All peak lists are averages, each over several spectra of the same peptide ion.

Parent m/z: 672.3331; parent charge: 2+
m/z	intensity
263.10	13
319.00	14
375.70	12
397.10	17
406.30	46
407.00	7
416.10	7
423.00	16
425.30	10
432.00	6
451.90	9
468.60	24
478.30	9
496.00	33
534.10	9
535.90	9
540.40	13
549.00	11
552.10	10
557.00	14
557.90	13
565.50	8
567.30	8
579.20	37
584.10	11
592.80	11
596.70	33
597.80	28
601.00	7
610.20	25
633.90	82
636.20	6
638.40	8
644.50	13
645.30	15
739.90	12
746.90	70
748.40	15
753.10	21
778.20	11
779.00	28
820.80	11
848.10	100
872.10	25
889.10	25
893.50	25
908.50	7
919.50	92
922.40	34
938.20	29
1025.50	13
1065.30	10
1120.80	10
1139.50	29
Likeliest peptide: GFGYATLDISSGR 99%
Mods: none | Chemical formula: C59H90N16O20 | Theoretical neutral mass: 1342.6517 Da | Order taken from the database: G1-F2, G3-Y4, D8-I9, S11-R13
Ions assigned: 319.00 = y_3 | 397.10 = a_4 | 406.30 = y_4 | 407.00 = b_4-H2O | 496.00 = b_5 | 579.20 = b_6-H2O | 633.90 = y_6 | 746.90 = y_7 | 848.10 = y_8 | 919.50 = y_9 | 938.20 = b_9 | 1065.30 = y_10-NH3 | 1139.50 = y_11

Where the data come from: Origin (species): Escherichia coli. The technique used to fragment the peptides was CID. Fragment tolerance: 0.5 m/z.